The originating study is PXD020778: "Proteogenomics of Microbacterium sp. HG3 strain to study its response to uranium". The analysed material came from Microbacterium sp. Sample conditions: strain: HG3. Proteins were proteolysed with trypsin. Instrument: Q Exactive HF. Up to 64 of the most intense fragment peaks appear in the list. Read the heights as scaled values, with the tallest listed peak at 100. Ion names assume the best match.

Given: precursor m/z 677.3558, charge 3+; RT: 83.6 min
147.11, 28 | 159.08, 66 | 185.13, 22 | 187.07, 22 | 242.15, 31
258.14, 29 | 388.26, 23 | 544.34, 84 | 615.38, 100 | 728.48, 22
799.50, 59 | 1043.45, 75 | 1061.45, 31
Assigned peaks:
- y6, 615.38
- y5, 544.34
- b10-H2O, 1043.45
- a2, 159.08
- y8, 799.50
- b10, 1061.45
- LQ internal, 242.15
- y2-NH3, 258.14
- y1, 147.11
- y3, 388.26
- AL internal, 185.13
- b2, 187.07
Proposed peptides:
- DATYDSHAVTVAALAGVLQK - good
Calculated monoisotopic mass: 2029.0480 Da
Error: -1.2 ppm
Bond coverage: 7 of 19